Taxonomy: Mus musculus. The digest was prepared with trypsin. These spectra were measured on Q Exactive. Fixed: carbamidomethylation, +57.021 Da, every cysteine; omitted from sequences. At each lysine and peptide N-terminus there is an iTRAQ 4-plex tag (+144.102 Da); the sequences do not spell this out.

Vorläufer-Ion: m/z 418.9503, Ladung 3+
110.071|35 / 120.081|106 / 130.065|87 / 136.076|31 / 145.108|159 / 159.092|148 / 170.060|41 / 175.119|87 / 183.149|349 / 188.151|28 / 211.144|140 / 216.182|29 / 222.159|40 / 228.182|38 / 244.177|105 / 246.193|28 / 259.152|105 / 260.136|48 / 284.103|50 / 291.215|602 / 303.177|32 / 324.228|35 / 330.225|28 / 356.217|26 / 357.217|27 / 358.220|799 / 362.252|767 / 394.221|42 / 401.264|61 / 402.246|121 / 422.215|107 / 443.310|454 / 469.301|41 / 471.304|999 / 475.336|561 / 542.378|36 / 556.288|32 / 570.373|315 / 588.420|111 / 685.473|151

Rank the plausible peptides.
VNIVPILAK [probable, 85%]; VNIVPLIAK [outside chance, 15%]
Mass alone cannot separate the I and L versions.

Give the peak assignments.
145.108 [tag ion], 183.149 [int PI-CO], 211.144 [int PI], 216.182 [a1+], 244.177 [b1+], 291.215 [y1+], 324.228 [int PIL], 330.225 [a2+], 358.220 [b2+], 362.252 [y2+], 443.310 [a3+], 471.304 [b3+], 475.336 [y3+], 542.378 [a4+], 570.373 [b4+], 588.420 [y4+], 685.473 [y5+]

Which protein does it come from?
Septin-4 (Septin4, P28661), residues 282 to 290 (not unique: other genes encoding it, 2).

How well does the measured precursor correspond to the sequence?
theoretical_mz=418.9511; error=-1.9 ppm.

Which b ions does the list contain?
b1, b2, b3 and b4.